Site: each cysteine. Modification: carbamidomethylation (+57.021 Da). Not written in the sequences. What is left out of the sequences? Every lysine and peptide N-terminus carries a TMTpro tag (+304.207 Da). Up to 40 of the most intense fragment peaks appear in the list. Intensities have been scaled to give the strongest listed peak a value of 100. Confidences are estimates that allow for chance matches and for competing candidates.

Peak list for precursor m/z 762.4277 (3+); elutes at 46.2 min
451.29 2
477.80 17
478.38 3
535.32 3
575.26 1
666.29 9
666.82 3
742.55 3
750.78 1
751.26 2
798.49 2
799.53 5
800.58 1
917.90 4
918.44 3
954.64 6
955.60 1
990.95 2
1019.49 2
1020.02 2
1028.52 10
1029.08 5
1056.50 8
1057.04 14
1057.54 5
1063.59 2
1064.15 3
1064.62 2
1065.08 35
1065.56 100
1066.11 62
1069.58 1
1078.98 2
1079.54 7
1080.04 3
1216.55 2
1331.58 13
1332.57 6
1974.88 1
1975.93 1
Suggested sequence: NRGEYYEDAKK [0.90]
Formula: C83[13C]21H164N20[15N]6O30
Calculated mass: 2284.2633 Da
Share of listed intensity explained: 17%
Residues the ladder does not order: N1-R2, G3-E7, A9-K10
Marked peaks:
451.29: y1
954.64: y3
477.80: y3²⁺
575.26: b2
1216.55: b7
1331.58: b8
666.29: b8²⁺
917.90: b10²⁺
955.60: y3 M+1
1332.57: b8 M+1

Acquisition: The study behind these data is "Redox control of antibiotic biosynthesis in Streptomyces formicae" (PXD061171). Sample from Streptomyces formicae. Sample conditions: material: whole-cell biomass; medium: SFM agar; time: 5 days growth. The digest was prepared with trypsin. Data were collected with CID fragmentation on Orbitrap Eclipse. Low-resolution MS/MS; allow 0.5 m/z on fragment masses.